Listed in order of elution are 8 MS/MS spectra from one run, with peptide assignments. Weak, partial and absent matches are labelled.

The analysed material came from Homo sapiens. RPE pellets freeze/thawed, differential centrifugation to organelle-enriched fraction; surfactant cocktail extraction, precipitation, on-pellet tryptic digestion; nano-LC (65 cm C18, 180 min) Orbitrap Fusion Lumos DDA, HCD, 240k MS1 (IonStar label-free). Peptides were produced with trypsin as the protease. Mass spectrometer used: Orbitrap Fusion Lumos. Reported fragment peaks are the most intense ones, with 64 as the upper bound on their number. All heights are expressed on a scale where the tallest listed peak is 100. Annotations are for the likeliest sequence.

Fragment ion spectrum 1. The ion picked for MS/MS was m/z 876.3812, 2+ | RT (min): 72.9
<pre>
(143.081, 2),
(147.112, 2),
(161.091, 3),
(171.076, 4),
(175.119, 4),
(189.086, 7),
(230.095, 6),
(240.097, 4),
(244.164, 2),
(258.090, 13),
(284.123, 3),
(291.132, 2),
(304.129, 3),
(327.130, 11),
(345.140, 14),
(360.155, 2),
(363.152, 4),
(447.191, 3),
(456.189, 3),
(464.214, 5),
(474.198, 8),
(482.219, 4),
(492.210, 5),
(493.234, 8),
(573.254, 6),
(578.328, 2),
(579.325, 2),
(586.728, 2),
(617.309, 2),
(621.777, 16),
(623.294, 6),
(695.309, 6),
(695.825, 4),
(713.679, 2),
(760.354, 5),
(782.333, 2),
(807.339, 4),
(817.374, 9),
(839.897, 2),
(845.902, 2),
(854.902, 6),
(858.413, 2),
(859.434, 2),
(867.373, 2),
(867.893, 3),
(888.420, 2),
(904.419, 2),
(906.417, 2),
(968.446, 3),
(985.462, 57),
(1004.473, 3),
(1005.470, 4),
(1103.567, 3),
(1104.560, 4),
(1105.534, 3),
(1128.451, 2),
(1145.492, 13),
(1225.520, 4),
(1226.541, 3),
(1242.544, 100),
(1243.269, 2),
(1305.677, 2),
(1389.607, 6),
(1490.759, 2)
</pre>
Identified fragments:
175.119 → y1+ +R
623.294 → y5+
760.354 → y6+ +H
817.374 → y7+ +G
888.420 → y8+ +A
985.462 → y9+ +P
493.234 → y9++
1145.492 → y10+ +C(cam)
573.254 → y10++
1242.544 → y11+ +P
621.777 → y11++
1389.607 → y12+ +F
695.309 → y12++
782.333 → y14++ +SS
189.086 → b2+ +ST
363.152 → b4+ +SS
968.446 → y9-NH3+
1225.520 → y11-NH3+
171.076 → b2-H2O+
345.140 → b4-H2O+
492.210 → b5-H2O+
161.091 → a2+
867.373 → parent-H2O++
230.095 → PC(cam)-CO internal
258.090 → PC(cam) internal
Possible identities:
1. STSSFPC(cam)PAGHFN(-nh3)GFR, 0.70

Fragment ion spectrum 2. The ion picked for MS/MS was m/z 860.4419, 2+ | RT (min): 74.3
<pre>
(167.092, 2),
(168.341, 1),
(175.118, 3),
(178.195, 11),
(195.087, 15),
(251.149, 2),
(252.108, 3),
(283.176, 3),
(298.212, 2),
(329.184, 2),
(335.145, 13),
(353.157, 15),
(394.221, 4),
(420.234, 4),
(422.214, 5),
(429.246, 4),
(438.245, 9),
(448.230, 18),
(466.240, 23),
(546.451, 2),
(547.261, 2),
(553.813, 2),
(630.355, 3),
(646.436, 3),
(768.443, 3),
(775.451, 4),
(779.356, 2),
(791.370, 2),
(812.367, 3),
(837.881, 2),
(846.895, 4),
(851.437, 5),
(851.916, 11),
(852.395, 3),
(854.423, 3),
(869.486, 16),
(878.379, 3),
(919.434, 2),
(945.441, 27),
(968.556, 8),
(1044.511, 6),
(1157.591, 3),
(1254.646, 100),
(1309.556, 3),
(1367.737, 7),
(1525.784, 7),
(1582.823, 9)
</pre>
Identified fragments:
175.118 → y1+ +R
547.261 → y4+ +FQD(-h2o)
945.441 → y8+
1044.511 → y9+ +V
1157.591 → y10+ +I
1254.646 → y11+ +P
1367.737 → y12+ +I
1525.784 → y14+ +GT
1582.823 → y15+ +G
195.087 → b2+ +HG
252.108 → b3+ +G
353.157 → b4+ +T
466.240 → b5+ +I
775.451 → b8+ +PIV
335.145 → b4-H2O+
448.230 → b5-H2O+
167.092 → a2+
438.245 → a5+
851.437 → parent-H2O++
329.184 → GGTI internal
Possible identities:
1. HGGTIPIVPTAEFQD(-h2o)R, 0.85
PTMs: dehydration on D15
Elemental formula: C77H118N22O23
Explained intensity: 71%
Bonds covered: 10 of 15
Order taken from the database: P9-E12, F13-D15

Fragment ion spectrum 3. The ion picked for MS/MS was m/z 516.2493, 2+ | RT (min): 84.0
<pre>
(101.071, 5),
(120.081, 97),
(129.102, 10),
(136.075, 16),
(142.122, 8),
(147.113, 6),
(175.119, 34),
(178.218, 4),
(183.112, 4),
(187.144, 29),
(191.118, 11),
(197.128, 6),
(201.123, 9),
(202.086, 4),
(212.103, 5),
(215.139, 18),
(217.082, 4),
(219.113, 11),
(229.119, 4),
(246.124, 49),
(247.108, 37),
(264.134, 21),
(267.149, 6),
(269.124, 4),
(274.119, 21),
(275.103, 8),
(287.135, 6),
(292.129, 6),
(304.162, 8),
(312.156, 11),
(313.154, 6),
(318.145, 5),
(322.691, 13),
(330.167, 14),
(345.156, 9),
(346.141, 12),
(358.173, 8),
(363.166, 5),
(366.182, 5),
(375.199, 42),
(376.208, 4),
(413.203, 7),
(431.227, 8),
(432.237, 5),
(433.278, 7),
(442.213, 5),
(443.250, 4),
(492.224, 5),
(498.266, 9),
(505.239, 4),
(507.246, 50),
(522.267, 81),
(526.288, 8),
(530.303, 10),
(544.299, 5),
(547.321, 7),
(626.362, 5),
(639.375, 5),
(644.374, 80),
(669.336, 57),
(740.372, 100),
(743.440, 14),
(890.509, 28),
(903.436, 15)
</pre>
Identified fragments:
175.119 → y1+ +R
304.162 → y2+ +E
375.199 → y3+ +A
522.267 → y4+ +F
669.336 → y5+ +F
740.372 → y6+ +A
903.436 → y7+ +Y
292.129 → b2+ +QY
363.166 → b3+ +A
287.135 → y2-NH3+
358.173 → y3-NH3+
505.239 → y4-NH3+
274.119 → b2-H2O+
275.103 → b2-NH3+
345.156 → b3-H2O+
346.141 → b3-NH3+
492.224 → b4-H2O+
101.071 → a1+
264.134 → a2+
507.246 → parent-H2O++
191.118 → AF-CO internal
219.113 → AF internal
366.182 → AFF internal
120.081 → immonium F
136.075 → immonium Y
Possible identities:
1. QYAFFAER, 0.99
PTMs: none
Elemental formula: C49H66N12O13
Explained intensity: 58%
Bonds covered: 7 of 7
Order taken from the database: none

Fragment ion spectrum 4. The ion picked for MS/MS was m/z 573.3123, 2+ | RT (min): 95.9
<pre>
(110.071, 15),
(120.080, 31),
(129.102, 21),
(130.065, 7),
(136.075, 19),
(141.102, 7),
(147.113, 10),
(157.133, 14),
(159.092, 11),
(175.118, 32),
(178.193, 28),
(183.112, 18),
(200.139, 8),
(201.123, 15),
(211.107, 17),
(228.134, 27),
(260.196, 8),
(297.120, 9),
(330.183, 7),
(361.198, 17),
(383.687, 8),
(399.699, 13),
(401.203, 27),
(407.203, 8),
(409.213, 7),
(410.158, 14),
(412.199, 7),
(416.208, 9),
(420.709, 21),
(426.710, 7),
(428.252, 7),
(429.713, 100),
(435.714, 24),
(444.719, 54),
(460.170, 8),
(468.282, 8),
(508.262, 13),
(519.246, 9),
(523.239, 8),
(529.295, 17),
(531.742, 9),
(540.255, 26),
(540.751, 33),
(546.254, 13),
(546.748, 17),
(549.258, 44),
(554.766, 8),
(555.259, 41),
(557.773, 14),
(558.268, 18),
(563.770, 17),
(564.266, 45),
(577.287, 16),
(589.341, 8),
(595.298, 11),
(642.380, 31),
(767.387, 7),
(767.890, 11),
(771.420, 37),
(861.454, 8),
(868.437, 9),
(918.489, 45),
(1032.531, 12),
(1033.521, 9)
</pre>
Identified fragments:
147.113 → y1+ +K
260.196 → y2+ +L
428.252 → y4+ +D(-h2o)A
529.295 → y5+ +T
642.380 → y6+ +L
771.420 → y7+ +E
918.489 → y8+ +F
1032.531 → y9+ +N
228.134 → b2+ +LN
129.102 → y1-H2O+
508.262 → y9-NH3++
211.107 → b2-NH3+
200.139 → a2+
120.080 → immonium F
Possible identities:
1. LNFELTD(-h2o)ALK, 0.85
PTMs: dehydration on D7
Elemental formula: C53H84N12O16
Explained intensity: 24%
Bonds covered: 8 of 9
Order taken from the database: D7-A8

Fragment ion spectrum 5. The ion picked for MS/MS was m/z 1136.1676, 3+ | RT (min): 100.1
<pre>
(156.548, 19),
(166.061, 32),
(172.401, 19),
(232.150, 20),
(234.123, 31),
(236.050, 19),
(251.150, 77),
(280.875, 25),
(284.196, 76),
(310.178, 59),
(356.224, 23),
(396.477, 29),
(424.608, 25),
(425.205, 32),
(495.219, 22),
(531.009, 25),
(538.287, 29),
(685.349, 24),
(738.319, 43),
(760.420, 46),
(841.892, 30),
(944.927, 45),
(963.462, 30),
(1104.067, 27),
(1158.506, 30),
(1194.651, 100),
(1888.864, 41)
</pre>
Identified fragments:
310.178 → y2+ +YK
425.205 → y3+ +D
538.287 → y4+ +I
685.349 → y5+ +F
251.150 → b2+ +IH
495.219 → b4+ +ED
Possible identities:
1. IHEDELNDMKDYLSQC(cam)QQEQESFIDYK at M+1, 0.60

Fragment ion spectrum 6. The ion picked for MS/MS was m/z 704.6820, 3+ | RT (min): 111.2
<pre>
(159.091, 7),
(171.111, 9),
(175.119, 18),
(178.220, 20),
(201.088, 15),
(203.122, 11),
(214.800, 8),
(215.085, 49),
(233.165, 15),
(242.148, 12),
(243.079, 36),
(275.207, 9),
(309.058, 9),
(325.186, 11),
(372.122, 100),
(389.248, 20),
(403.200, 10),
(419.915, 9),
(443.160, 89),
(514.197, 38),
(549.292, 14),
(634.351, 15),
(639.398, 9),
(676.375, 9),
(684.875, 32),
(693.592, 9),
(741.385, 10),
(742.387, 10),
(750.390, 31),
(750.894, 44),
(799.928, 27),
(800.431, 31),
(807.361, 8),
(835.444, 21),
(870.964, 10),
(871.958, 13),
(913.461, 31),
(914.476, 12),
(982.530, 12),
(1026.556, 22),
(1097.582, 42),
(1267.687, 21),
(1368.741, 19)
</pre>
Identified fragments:
275.207 → y2+ +KK
389.248 → y3+ +N
639.398 → y5+ +HI
913.461 → y7+ +NC(cam)
1026.556 → y8+ +L
1097.582 → y9+ +A
549.292 → y9++
1267.687 → y11+ +GL
634.351 → y11++
1368.741 → y12+ +T
684.875 → y12++
750.390 → y13++ +M
799.928 → y14++ +V
835.444 → y15++ +A
870.964 → y16++ +A
243.079 → b2+ +C(pyrocam)V
372.122 → b3+ +E
443.160 → b4+ +A
514.197 → b5+ +A
741.385 → y13-H2O++
215.085 → a2+
171.111 → AV internal
201.088 → EA internal
242.148 → AAV internal
403.200 → AVMT internal
750.894 → y13++ 13C
800.431 → y14++ 13C
Possible identities:
1. C(pyrocam)VEAAVMTGLALNC(cam)HINKK, 0.75

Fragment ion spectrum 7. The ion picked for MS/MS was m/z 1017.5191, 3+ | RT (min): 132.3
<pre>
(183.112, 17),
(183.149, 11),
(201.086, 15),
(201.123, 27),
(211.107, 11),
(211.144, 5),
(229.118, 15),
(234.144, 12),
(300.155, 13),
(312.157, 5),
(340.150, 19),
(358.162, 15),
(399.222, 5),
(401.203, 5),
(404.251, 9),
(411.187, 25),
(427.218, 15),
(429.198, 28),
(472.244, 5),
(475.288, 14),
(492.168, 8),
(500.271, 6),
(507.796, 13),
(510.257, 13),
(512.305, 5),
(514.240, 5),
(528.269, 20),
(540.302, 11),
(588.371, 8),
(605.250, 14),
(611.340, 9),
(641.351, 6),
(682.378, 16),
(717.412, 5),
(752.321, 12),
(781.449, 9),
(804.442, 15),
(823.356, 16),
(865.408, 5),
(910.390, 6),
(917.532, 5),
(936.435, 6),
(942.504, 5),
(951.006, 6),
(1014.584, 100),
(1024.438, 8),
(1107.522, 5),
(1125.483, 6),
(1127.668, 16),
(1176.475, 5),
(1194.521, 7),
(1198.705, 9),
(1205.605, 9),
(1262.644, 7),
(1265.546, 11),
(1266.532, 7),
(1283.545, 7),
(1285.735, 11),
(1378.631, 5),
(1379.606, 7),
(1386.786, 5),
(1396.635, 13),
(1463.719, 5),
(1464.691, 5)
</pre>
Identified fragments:
234.144 → y2+ +SK
404.251 → y4+ +AV
475.288 → y5+ +A
588.371 → y6+ +I
717.412 → y7+ +E
804.442 → y8+ +S
917.532 → y9+ +I
1014.584 → y10+ +P
507.796 → y10++
1127.668 → y11+ +L
1198.705 → y12+ +A
1285.735 → y13+ +S
1386.786 → y14+ +T
1205.605 → y23++
229.118 → b2+ +EV
358.162 → b3+ +E
429.198 → b4+ +A
528.269 → b5+ +V
641.351 → b6+ +I
211.107 → b2-H2O+
340.150 → b3-H2O+
411.187 → b4-H2O+
510.257 → b5-H2O+
201.123 → a2+
401.203 → a4+
500.271 → a5+
183.149 → IP-CO internal
201.086 → EA internal
211.144 → IP internal
300.155 → VEA internal
399.222 → VEAV internal
427.218 → PISE internal
492.168 → PD(-h2o)HC(cam) internal
540.302 → PISEI internal
605.250 → PD(-h2o)HC(cam)I internal
611.340 → PISEIA internal
752.321 → PD(-h2o)HC(cam)IF internal
Possible identities:
1. EVEAVIPD(-h2o)HC(cam)IFASNTSALPISEIAAVSK, 0.60
2. EVEAVIPDHC(cam)IFAS(-h2o)NTSALPISEIAAVSK, 0.20
Too few site-determining ions to place the modification firmly.

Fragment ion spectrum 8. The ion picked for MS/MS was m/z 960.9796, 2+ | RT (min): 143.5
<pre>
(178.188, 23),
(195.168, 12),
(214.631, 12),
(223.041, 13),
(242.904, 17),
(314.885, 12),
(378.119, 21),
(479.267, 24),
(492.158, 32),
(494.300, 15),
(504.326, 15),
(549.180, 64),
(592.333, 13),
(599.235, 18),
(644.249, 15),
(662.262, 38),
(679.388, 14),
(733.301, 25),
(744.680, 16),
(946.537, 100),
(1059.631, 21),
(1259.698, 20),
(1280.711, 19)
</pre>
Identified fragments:
479.267 → y4+
679.388 → y6+ +SI
946.537 → y9+ +PGL
1059.631 → y10+ +I
1259.698 → y12+ +AE
378.119 → b3+ +(fo)-SMM
492.158 → b5+ +GG
549.180 → b6+ +G
662.262 → b7+ +L
733.301 → b8+ +A
644.249 → b7-H2O+
Possible identities:
1. (fo)-SMMGGGLAEIPGLSINFAK, 0.90
PTMs: formylation on the N-terminus
Elemental formula: C84H137N21O26S2
Explained intensity: 67%
Bonds covered: 9 of 18
Order taken from the database: S1-M3, P11-L13, S14-I15, N16-K19